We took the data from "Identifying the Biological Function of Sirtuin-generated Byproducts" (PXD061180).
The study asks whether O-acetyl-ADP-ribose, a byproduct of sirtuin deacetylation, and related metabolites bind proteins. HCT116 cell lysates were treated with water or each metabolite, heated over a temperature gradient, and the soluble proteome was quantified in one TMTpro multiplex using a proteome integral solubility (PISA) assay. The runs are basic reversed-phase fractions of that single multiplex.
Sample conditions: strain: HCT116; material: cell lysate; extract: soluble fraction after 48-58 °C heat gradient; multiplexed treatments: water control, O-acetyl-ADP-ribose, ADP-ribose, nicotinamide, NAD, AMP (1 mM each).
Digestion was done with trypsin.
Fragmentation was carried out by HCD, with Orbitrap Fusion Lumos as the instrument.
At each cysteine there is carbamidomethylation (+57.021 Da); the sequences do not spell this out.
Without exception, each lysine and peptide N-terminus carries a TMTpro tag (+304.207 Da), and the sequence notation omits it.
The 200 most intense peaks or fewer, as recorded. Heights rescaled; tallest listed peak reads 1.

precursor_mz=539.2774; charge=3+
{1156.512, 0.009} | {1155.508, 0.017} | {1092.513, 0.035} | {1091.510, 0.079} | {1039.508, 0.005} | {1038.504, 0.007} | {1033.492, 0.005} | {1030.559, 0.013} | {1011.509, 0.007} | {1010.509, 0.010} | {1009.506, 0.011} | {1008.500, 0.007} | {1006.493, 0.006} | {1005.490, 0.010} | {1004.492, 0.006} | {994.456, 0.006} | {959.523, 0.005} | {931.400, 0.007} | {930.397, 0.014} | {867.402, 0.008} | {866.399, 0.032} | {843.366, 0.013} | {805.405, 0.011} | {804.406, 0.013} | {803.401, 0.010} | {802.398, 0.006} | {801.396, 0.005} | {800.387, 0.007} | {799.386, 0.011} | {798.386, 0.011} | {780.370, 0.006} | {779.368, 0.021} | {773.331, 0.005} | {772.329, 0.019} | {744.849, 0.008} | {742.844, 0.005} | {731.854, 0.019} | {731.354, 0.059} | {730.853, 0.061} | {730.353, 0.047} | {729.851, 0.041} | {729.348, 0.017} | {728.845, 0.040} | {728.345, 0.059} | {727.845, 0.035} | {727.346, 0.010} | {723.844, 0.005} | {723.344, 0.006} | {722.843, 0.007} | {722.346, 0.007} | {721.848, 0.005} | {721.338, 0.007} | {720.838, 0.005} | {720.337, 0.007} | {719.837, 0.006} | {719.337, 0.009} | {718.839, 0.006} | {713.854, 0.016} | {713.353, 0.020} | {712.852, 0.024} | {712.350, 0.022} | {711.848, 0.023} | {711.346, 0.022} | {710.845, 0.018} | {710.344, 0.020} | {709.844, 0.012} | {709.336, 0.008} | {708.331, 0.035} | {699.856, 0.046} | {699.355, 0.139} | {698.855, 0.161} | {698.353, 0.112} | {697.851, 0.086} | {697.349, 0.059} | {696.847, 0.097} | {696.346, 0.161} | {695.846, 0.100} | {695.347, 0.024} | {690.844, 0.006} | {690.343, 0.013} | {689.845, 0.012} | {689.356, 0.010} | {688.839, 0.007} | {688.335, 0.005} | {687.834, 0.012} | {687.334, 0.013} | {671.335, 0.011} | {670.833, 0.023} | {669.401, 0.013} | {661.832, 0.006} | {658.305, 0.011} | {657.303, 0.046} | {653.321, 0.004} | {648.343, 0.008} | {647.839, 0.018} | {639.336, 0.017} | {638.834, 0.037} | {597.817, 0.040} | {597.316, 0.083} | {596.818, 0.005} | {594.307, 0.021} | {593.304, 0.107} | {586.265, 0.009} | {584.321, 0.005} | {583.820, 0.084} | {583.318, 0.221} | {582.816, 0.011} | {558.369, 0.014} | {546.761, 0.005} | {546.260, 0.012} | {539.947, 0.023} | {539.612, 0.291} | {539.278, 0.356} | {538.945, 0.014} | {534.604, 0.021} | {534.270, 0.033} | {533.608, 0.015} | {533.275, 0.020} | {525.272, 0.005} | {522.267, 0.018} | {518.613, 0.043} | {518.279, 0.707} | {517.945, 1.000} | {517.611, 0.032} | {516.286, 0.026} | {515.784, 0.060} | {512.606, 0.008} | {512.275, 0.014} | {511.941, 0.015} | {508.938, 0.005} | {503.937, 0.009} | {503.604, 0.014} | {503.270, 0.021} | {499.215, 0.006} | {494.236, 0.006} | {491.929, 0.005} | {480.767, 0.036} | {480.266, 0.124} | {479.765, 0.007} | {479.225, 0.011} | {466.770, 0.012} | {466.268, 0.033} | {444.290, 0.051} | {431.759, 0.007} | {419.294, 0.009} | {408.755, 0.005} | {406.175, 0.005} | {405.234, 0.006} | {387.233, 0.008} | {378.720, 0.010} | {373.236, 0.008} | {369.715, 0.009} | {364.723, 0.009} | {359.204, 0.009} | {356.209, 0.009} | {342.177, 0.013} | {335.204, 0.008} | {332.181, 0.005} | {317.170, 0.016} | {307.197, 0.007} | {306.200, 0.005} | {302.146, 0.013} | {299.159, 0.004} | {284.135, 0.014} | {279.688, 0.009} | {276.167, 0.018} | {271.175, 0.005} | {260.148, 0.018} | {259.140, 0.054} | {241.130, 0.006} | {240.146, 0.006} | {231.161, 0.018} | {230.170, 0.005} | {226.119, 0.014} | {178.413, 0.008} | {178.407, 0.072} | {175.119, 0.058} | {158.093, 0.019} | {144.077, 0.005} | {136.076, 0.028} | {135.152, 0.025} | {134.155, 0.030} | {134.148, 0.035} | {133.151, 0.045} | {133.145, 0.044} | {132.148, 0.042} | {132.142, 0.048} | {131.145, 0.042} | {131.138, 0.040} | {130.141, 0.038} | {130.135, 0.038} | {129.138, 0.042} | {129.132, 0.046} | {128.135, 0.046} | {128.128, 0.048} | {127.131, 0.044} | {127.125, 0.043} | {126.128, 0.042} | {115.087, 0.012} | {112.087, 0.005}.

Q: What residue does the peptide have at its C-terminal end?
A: The residue is arginine (R).

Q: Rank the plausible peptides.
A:
1) RPQSADAYM[Oxidation]TR, probability 0.99

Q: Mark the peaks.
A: 112.087 imm(R-NH3), 126.128 tag reporter, 127.125 tag reporter, 127.131 tag reporter, 128.128 tag reporter, 128.135 tag reporter, 129.132 tag reporter, 129.138 tag reporter, 130.135 tag reporter, 130.141 tag reporter, 131.138 tag reporter, 131.145 tag reporter, 132.142 tag reporter, 132.148 tag reporter, 133.145 tag reporter, 133.151 tag reporter, 134.148 tag reporter, 134.155 tag reporter, 135.152 tag reporter, 136.076 imm(Y), 158.093 y(1)-NH3, 175.119 y(1), 231.161 b(1)++, 259.140 y(2)-NH3, 271.175 b(2)-NH3++, 276.167 y(2), 279.688 b(2)++, 335.204 b(3)-NH3++, 359.204 y(3)-CH4SO, 378.720 b(4)-NH3++, 387.233 b(4)++, 406.175 y(3)-NH3, 480.266 b(6)++, 480.767 b(6)++ isotope, 515.784 b(7)++, 516.286 b(7)++ isotope, 517.945 prec-CH4SO+++, 518.279 prec-CH4SO+++ isotope, 518.613 prec-CH4SO+++ 2nd isotope, 522.267 y(4)-CH4SO, 533.275 prec-H2O+++, 533.608 prec-H2O+++ isotope, 539.278 prec+++, 539.612 prec+++ isotope, 539.947 prec+++ 2nd isotope, 558.369 b(2), 586.265 y(4), 593.304 y(5)-CH4SO, 594.307 y(5)-CH4SO isotope, 597.316 b(8)++, 597.817 b(8)++ isotope, 657.303 y(5), 658.305 y(5) isotope, 661.832 b(9)-H2O++, 669.401 b(3)-NH3, 670.833 b(9)++, 671.335 b(9)++ isotope, 708.331 y(6)-CH4SO, 709.336 y(6)-CH4SO isotope, 772.329 y(6), 773.331 y(6) isotope, 779.368 y(7)-CH4SO, 780.370 y(7)-CH4SO isotope, 843.366 y(7), 866.399 y(8)-CH4SO, 867.402 y(8)-CH4SO isotope, 930.397 y(8), 931.400 y(8) isotope, 959.523 b(6), 994.456 y(9)-CH4SO, 1030.559 b(7), 1091.510 y(10)-CH4SO, 1092.513 y(10)-CH4SO isotope, 1155.508 y(10), 1156.512 y(10) isotope

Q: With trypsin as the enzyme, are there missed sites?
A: No, none.

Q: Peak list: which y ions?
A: y1, y2, y4, y5, y6, y7, y8 and y10.